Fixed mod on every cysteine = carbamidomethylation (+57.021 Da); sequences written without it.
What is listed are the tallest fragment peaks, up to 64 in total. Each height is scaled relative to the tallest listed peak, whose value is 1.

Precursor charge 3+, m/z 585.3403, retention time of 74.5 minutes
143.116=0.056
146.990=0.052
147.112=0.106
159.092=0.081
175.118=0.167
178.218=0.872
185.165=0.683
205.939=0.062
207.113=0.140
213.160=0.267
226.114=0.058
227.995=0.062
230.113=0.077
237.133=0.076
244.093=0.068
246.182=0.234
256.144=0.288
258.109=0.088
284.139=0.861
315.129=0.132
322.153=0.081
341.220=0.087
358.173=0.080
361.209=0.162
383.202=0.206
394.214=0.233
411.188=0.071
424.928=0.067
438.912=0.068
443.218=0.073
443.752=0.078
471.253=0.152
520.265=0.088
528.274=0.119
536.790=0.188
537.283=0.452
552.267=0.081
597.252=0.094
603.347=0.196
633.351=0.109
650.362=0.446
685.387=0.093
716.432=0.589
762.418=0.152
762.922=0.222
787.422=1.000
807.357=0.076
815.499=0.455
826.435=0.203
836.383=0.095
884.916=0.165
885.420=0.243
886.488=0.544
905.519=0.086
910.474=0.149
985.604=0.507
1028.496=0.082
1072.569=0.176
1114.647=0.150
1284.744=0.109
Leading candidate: VIQEGLEGLVLK[GG]DVK [firm, 99%]
Modified residues: a diglycine remnant of ubiquitin on K12 | Theoretical neutral mass: 1752.9985 Da | Precursor error: +0.3 ppm | Intensity explained: 34% | Cleavages seen: 12 of 14 | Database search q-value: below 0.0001 | Species: Homo sapiens
Assigned peaks: 185.165 is a2+, 716.432 is y5+, 985.604 is y8+, 815.499 is y6+, 213.160 is b2+, 246.182 is y2+, 762.922 is y13-NH3++, 826.435 is b8+, 603.347 is y4+, 361.209 is y3+, 471.253 is int. LK[GG]D, 1114.647 is y9+, 315.129 is int. QEG, 1284.744 is y11+, 147.112 is y1+, 341.220 is b3+

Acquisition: The analysed material came from Homo sapiens. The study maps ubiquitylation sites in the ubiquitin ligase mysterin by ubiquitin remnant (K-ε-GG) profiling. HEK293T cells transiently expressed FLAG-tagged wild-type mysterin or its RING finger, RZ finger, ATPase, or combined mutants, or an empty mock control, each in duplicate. Recorded for this sample: strain: HEK293T; material: cells; genotype: mysterin RING finger mutant (H4014N) overexpression; extract: K-ε-GG ubiquitin remnant peptide enrichment. For digestion, trypsin was used. Which instrument and fragmentation? Orbitrap Fusion Lumos and HCD.